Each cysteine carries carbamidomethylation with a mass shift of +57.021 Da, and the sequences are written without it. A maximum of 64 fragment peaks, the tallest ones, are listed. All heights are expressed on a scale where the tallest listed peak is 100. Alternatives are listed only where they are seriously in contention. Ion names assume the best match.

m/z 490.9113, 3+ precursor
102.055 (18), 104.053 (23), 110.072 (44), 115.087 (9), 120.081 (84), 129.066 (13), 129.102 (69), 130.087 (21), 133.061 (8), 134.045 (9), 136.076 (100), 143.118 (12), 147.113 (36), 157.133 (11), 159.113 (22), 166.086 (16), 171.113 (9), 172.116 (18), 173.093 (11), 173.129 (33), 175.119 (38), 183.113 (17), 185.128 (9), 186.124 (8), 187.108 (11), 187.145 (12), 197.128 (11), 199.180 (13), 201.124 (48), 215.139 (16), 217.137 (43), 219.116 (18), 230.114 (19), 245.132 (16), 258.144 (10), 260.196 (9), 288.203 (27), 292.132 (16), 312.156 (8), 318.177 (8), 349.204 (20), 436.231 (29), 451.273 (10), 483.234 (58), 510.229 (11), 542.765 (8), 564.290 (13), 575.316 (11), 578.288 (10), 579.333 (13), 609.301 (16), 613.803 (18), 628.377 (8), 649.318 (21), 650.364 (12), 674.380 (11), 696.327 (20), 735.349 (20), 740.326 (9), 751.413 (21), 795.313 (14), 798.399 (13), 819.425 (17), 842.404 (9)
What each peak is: 147.113 is y1 +K, 542.765 is y9(2+), 578.288 is y10(2+) +A, 613.803 is y11(2+) +A, 245.132 is b2 +ML, 129.102 is y1-H2O, 130.087 is y1-NH3, 217.137 is a2, 102.055 is imm. E, 104.053 is imm. M, 110.072 is imm. H
Possible sequences: {"MLAAQNGHLECVK": "85%", "anything else": "15%"}
Modified residues: only the fixed ones
Elemental formula: C61H103N19O19S2
Source protein: Kinase, NEK (GL50803_0016272, A8BGH6)
Protein positions: 966-978
Taxon: Giardia intestinalis
Precursor neutral mass: 1469.712 Da
Residues whose order the peaks leave open: M1-L2, Q5-V12

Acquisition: The sample is from Giardia lamblia ATCC 50803. Sample details: material: trophozoite cells; medium: TYI-S-33; strain: WB-C6; genotype: parental, metronidazole sensitive. Digestion: trypsin. Fragmentation was carried out by HCD, with Q Exactive Plus as the instrument.